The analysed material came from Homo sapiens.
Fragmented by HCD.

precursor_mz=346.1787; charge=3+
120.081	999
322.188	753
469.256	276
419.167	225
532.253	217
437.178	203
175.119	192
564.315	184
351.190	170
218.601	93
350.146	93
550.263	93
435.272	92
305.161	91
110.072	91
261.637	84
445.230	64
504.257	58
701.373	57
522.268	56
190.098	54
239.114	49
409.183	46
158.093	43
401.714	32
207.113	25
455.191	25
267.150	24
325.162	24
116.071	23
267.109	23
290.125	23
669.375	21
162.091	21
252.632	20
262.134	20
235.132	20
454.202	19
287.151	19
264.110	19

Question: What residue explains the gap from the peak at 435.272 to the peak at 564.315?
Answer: The spacing of 129.043 matches glutamate (E), whose residue mass is 129.043.

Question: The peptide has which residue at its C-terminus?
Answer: R = arginine.

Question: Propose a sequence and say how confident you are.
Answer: FSTHEIFR [99%]

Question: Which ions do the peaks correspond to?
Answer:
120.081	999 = immonium F
322.188	753 = y2
469.256	276 = unknown
419.167	225 = unknown
532.253	217 = unknown
437.178	203 = unknown
175.119	192 = y1
564.315	184 = y4
351.190	170 = y5++
218.601	93 = unknown
350.146	93 = unknown
550.263	93 = unknown
435.272	92 = y3
305.161	91 = y2-NH3
110.072	91 = immonium H
261.637	84 = unknown
445.230	64 = y7++
504.257	58 = unknown
701.373	57 = y5
522.268	56 = unknown
190.098	54 = unknown
239.114	49 = int TH
409.183	46 = unknown
158.093	43 = y1-NH3
401.714	32 = y6++
207.113	25 = a2
455.191	25 = int STHE
267.150	24 = unknown
325.162	24 = unknown
116.071	23 = unknown
267.109	23 = int HE
290.125	23 = unknown
669.375	21 = unknown
162.091	21 = unknown
252.632	20 = unknown
262.134	20 = unknown
235.132	20 = unknown
454.202	19 = unknown
287.151	19 = unknown
264.110	19 = unknown

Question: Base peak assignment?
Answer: The m/z 120.081 peak is immonium F, meaning the immonium ion of phenylalanine.

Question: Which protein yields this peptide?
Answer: Disintegrin and metalloproteinase domain-containing protein 33 (ADAM33, Q9BZ11), residues 161 to 168.

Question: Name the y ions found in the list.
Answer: y1, y2, y3, y4, y5, y6 and y7.